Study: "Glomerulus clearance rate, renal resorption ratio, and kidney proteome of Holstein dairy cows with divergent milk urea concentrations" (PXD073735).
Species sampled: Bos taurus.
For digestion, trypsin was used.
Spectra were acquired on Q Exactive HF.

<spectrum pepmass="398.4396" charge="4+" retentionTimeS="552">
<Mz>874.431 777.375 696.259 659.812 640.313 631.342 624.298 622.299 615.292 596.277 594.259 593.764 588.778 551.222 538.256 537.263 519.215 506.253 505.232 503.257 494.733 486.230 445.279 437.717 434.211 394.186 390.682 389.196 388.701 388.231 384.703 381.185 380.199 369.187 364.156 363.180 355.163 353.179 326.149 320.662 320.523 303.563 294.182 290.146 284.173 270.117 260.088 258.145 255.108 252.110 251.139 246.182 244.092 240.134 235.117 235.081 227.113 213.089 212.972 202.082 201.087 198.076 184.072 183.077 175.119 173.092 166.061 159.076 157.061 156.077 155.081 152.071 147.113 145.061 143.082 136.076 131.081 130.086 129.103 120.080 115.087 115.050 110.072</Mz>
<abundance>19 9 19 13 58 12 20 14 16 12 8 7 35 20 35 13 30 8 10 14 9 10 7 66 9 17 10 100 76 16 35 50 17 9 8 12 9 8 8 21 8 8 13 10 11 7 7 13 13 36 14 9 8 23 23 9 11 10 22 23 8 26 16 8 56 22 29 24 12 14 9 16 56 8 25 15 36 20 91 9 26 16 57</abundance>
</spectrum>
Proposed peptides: {"GGSAAATSNPHHDNVR": "almost certain, 99%"}
Theoretical neutral mass: 1589.7295 Da
Cleavages seen: 12 of 15
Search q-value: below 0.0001
Ion assignments: 110.072 (Imm-H); 115.050 (b(2)); 175.119 (y(1)); 184.072 (b(3)-H2O); 202.082 (b(3)); 255.108 (b(4)-H2O); 320.662 (y(5)++); 326.149 (b(5)-H2O); 388.231 (y(3)); 394.186 (prec-NH3++++); 437.717 (y(7)++); 486.230 (y(4)-NH3); 503.257 (y(4)); 538.256 (y(9)++); 588.778 (y(10)++); 615.292 (y(11)-H2O++); 622.299 (y(5)-H2O); 624.298 (y(11)++); 640.313 (y(5)); 659.812 (y(12)++); 777.375 (y(6)); 874.431 (y(7))